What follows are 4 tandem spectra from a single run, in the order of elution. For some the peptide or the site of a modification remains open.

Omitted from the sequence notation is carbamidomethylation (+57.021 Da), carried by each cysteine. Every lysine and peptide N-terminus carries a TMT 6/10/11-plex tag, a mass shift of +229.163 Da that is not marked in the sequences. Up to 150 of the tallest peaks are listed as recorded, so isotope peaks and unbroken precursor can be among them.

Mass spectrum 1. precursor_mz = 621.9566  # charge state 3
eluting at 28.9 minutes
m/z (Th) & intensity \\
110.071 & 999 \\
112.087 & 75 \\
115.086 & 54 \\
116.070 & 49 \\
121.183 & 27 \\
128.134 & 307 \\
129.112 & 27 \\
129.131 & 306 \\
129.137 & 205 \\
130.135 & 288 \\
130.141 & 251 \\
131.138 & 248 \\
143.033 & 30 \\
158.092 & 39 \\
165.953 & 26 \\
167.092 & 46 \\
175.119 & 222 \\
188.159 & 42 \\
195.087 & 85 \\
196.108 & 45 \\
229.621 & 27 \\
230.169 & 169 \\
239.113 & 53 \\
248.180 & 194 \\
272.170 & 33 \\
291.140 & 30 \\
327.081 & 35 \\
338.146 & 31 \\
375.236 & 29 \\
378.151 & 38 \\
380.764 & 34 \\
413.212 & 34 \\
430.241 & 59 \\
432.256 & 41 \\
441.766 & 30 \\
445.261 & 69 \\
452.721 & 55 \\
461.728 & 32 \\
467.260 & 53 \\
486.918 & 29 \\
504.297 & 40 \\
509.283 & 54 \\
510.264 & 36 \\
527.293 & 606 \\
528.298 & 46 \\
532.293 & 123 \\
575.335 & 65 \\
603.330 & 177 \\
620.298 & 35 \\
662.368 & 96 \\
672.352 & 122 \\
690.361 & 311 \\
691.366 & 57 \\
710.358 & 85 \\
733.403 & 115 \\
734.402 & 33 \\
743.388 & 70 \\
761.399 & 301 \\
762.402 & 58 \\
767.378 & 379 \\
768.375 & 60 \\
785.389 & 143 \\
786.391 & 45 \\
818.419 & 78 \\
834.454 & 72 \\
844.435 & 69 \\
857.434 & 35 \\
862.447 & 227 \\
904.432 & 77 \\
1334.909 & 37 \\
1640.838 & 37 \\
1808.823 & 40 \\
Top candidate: GTGSASATHGGGS[Phospho]PPGTR - very high, 99%
Identified fragments: 175.119 -> y1, 430.241 -> y4, 527.293 -> y5, 445.261 -> b3, 532.293 -> b4, 603.330 -> b5, 690.361 -> b6, 761.399 -> b7, 862.447 -> b8, 158.092 -> y1-NH3, 413.212 -> y4-NH3, 509.283 -> y5-H2O, 510.264 -> y5-NH3, 710.358 -> y8-H3PO4, 767.378 -> y9-H3PO4, 904.432 -> y10-H3PO4, 452.721 -> y10-H3PO4²⁺, 672.352 -> b6-H2O, 743.388 -> b7-H2O, 844.435 -> b8-H2O, 620.298 -> b13-H3PO4²⁺, 504.297 -> a4, 575.335 -> a5, 662.368 -> a6, 733.403 -> a7, 834.454 -> a8, 167.092 -> internal HG-CO, 195.087 -> internal HG, 239.113 -> internal TH, 110.071 -> imm. H, 112.087 -> imm. R-NH3, 230.169 -> intact tag, 128.134 -> reporter, 129.131 -> reporter, 129.137 -> reporter, 130.135 -> reporter, 130.141 -> reporter, 131.138 -> reporter, 528.298 -> y5 13C, 691.366 -> b6 13C, 734.402 -> a7 13C, 762.402 -> b7 13C, 768.375 -> y9-H3PO4 13C

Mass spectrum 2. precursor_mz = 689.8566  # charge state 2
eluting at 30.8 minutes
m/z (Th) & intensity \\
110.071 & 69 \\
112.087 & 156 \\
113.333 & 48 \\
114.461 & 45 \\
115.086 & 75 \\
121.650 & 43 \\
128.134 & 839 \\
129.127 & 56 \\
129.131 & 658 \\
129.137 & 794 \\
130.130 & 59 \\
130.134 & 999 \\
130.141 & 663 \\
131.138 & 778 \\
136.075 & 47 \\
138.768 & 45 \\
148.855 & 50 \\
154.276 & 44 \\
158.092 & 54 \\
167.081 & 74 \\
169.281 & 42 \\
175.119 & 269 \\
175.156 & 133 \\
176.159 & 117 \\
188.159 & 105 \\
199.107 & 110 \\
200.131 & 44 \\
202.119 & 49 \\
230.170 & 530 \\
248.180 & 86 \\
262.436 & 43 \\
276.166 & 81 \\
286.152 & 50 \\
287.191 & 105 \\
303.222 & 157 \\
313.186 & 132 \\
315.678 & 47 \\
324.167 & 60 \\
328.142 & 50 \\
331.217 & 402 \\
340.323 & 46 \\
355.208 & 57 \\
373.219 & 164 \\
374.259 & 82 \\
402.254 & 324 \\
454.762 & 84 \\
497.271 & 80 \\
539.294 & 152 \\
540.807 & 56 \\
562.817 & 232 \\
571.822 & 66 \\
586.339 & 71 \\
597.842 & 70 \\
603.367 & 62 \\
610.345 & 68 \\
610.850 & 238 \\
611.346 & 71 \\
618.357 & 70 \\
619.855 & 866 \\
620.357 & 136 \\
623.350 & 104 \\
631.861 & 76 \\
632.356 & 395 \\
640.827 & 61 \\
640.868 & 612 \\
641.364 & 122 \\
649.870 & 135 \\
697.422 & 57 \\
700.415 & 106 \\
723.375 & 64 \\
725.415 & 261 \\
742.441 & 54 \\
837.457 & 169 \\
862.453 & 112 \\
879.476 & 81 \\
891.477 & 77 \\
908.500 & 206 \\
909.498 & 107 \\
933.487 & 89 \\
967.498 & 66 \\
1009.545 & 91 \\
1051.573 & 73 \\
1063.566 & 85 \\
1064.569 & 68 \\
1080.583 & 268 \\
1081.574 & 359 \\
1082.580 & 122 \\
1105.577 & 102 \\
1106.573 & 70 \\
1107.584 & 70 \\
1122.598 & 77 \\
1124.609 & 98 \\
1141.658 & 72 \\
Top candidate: TAPSRPS[Phospho]PTR - very high, 99%
Identified fragments: 175.119 -> y1, 276.166 -> y2, 373.219 -> y3, 331.217 -> b1, 402.254 -> b2, 586.339 -> b4, 742.441 -> b5, 158.092 -> y1-NH3, 355.208 -> y3-H2O, 539.294 -> y5-H3PO4, 879.476 -> y8-H3PO4, 725.415 -> b5-NH3, 454.762 -> b7-H3PO4²⁺, 303.222 -> a1, 374.259 -> a2, 640.868 -> prec-H3PO4²⁺, 112.087 -> imm. R-NH3, 230.170 -> intact tag, 128.134 -> reporter, 129.127 -> reporter, 129.131 -> reporter, 129.137 -> reporter, 130.130 -> reporter, 130.134 -> reporter, 130.141 -> reporter, 131.138 -> reporter

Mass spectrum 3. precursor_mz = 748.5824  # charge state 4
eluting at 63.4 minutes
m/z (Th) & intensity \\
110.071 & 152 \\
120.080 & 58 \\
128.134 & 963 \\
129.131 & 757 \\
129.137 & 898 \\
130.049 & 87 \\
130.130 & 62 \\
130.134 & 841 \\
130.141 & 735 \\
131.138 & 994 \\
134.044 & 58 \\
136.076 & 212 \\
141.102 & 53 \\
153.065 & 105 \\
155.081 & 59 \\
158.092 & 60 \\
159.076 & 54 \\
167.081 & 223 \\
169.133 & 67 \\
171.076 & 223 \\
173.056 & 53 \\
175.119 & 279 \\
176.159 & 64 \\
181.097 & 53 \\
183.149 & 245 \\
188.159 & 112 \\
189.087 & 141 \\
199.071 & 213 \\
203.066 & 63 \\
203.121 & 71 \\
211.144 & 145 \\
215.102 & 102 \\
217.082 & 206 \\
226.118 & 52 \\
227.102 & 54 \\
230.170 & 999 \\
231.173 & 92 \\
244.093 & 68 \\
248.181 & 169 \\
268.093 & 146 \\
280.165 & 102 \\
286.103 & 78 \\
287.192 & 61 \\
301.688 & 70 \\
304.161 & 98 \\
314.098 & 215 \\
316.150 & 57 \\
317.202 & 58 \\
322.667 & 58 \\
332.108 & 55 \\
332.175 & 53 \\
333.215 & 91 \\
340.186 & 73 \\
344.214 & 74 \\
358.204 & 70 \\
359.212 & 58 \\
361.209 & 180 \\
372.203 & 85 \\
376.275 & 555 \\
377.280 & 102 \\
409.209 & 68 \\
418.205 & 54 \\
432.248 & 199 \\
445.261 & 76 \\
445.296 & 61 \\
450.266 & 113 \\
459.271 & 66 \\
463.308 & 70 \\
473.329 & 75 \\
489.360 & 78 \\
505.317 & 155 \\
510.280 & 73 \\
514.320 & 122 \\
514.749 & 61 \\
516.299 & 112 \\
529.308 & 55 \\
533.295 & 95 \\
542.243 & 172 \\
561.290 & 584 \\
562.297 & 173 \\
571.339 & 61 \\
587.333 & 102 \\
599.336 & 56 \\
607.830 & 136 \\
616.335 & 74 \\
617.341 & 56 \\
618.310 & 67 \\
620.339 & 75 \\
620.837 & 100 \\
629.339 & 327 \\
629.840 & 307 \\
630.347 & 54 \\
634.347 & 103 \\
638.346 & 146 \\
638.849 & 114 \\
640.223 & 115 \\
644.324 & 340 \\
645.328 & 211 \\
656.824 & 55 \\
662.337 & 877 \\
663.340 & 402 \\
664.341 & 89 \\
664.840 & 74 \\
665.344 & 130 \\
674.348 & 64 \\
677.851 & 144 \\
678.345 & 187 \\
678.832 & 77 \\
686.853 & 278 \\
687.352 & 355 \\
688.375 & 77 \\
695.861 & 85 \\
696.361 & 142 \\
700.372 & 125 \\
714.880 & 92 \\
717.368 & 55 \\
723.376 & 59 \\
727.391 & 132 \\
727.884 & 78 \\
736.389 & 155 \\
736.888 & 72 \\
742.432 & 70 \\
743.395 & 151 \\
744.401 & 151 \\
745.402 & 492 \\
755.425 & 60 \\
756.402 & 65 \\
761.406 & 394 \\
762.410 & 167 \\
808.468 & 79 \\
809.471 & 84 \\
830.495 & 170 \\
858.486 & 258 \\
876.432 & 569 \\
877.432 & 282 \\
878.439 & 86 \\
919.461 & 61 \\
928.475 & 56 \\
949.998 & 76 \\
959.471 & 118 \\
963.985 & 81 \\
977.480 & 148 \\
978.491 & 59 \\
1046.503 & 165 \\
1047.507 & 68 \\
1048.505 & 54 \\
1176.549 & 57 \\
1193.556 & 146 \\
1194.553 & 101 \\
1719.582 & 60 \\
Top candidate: MAETVDTSEMVN[Deamidated]GAT[Phospho]EQRT[Phospho]SSK - very low, 30%; MAETVDTSEMVNGAT[Phospho]EQRTS[Phospho]SK with an M+1 precursor - very low, 20%; MAETVDTSEMVNGAT[Phospho]EQRT[Phospho]SSK with an M+1 precursor - very low, 10%; MAETVDTSEMVNGAT[Phospho]EQRTSS[Phospho]K with an M+1 precursor - very low, 5%
Identified fragments for the first candidate: 376.275 -> y1, 463.308 -> y2, 361.209 -> b1, 432.248 -> b2, 561.290 -> b3, 662.337 -> b4, 761.406 -> b5, 876.432 -> b6, 977.480 -> b7, 1193.556 -> b9, 445.296 -> y2-H2O, 459.271 -> y6-H3PO4²⁺, 644.324 -> b4-H2O, 743.395 -> b5-H2O, 959.471 -> b7-H2O, 1046.503 -> b8-H2O, 333.215 -> a1, 533.295 -> a3, 634.347 -> a4, 244.093 -> internal N[Deamidated]GA, 316.150 -> internal TVD, 230.170 -> intact tag, 128.134 -> reporter, 129.131 -> reporter, 129.137 -> reporter, 130.130 -> reporter, 130.134 -> reporter, 130.141 -> reporter, 131.138 -> reporter, 231.173 -> intact tag 13C, 377.280 -> y1 13C, 562.297 -> b3 13C, 645.328 -> b4-H2O 13C, 663.340 -> b4 13C, 664.341 -> b4 13C2, 762.410 -> b5 13C, 877.432 -> b6 13C, 878.439 -> b6 13C2, 978.491 -> b7 13C, 1047.507 -> b8-H2O 13C, 1048.505 -> b8-H2O 13C2, 1194.553 -> b9 13C

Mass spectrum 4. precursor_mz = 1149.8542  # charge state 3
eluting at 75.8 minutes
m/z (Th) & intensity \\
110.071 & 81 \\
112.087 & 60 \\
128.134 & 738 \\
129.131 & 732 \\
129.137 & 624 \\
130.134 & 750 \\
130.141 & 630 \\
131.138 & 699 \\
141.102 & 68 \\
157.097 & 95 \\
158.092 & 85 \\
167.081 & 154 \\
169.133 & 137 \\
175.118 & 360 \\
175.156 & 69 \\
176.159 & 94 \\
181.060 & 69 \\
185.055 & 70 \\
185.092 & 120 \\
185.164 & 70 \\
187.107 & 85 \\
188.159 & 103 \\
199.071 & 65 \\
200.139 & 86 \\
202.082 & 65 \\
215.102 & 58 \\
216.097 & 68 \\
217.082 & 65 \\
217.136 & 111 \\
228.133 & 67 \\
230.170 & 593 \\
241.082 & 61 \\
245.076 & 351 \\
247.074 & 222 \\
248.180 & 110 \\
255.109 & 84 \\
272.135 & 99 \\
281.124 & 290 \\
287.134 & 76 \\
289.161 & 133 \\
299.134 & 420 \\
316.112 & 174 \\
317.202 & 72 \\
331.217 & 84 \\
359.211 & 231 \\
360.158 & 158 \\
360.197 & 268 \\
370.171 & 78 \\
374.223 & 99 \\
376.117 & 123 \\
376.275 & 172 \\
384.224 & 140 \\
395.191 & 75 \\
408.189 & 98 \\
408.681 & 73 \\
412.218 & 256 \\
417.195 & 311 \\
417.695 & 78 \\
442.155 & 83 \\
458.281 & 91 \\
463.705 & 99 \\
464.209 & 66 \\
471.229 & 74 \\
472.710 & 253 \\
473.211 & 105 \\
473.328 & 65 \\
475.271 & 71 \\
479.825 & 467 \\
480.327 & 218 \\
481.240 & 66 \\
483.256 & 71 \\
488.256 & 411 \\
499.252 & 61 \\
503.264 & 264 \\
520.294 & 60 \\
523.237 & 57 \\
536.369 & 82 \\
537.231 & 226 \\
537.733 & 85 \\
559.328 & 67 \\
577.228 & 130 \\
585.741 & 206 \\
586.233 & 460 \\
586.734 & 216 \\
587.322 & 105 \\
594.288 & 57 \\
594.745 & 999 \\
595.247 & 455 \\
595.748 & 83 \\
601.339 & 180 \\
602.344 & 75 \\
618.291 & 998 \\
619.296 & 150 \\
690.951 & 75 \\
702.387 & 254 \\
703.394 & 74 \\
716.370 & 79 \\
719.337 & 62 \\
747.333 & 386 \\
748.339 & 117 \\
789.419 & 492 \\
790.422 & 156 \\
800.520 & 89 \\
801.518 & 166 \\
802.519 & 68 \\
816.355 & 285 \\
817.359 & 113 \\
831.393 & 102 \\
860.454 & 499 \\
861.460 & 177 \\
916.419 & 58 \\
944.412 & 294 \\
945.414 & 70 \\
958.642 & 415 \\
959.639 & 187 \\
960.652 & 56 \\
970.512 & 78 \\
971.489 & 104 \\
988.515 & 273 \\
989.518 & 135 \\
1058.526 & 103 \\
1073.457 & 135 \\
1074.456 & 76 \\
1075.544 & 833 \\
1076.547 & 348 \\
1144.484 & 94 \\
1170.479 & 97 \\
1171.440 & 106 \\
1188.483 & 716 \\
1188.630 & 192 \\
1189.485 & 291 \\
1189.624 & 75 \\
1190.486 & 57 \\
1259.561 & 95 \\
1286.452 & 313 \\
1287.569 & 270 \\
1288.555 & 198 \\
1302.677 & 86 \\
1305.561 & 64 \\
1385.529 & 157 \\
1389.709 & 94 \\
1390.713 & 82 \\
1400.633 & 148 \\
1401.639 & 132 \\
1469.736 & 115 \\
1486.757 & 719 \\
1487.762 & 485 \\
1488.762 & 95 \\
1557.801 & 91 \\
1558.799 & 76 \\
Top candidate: SGEDES[Phospho]QEDVLM[Oxidation]DEAPSNLSQASTLQANR with an M+1 precursor - very high, 99%
Identified fragments: 175.118 -> y1, 289.161 -> y2, 360.197 -> y3, 488.256 -> y4, 601.339 -> y5, 702.387 -> y6, 789.419 -> y7, 860.454 -> y8, 988.515 -> y9, 1075.544 -> y10, 1188.630 -> y11, 1302.677 -> y12, 1389.709 -> y13, 1486.757 -> y14, 1557.801 -> y15, 317.202 -> b1, 374.223 -> b2, 503.264 -> b3, 618.291 -> b4, 747.333 -> b5, 1171.440 -> b8, 1286.452 -> b9, 1385.529 -> b10, 158.092 -> y1-NH3, 272.135 -> y2-NH3, 471.229 -> y4-NH3, 970.512 -> y9-H2O, 971.489 -> y9-NH3, 1058.526 -> y10-NH3, 1469.736 -> y14-NH3, 816.355 -> b6-H3PO4, 944.412 -> b7-H3PO4, 1073.457 -> b8-H3PO4, 1188.483 -> b9-H3PO4, 1400.633 -> b11-H3PO4, 475.271 -> a3, 719.337 -> a5, 157.097 -> internal PS-CO, 167.081 -> internal PS-H2O, 185.092 -> internal PS, 187.107 -> internal DV-CO, 200.139 -> internal NL-CO, 202.082 -> internal SN, 215.102 -> internal DV, 216.097 -> internal SQ, 217.082 -> internal ED-CO, 228.133 -> internal NL, 245.076 -> internal ED, 281.124 -> internal PSN-H2O, 287.134 -> internal SQA, 299.134 -> internal PSN, 316.112 -> internal DEA, 370.171 -> internal APSN, 412.218 -> internal PSNL, 499.252 -> internal PSNLS, 112.087 -> imm. R-NH3, 230.170 -> intact tag, 128.134 -> reporter, 129.131 -> reporter, 129.137 -> reporter, 130.134 -> reporter, 130.141 -> reporter, 131.138 -> reporter, 602.344 -> y5 13C, 619.296 -> b4 13C, 703.394 -> y6 13C, 748.339 -> b5 13C, 790.422 -> y7 13C, 817.359 -> b6-H3PO4 13C, 861.460 -> y8 13C, 945.414 -> b7-H3PO4 13C, 989.518 -> y9 13C, 1074.456 -> b8-H3PO4 13C, 1076.547 -> y10 13C, 1189.485 -> b9-H3PO4 13C, 1189.624 -> y11 13C, 1190.486 -> b9-H3PO4 13C2, 1390.713 -> y13 13C, 1401.639 -> b11-H3PO4 13C, 1487.762 -> y14 13C, 1488.762 -> y14 13C2, 1558.799 -> y15 13C

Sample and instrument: Sample source (organism): Homo sapiens. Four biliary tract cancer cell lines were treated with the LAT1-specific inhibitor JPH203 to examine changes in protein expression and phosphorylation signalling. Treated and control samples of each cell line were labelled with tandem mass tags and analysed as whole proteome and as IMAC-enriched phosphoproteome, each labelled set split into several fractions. Sample conditions: strain: KKU-213; material: biliary tract cancer cells; extract: IMAC phosphopeptide enrichment. The protease used was trypsin. The measurements were made on Q Exactive.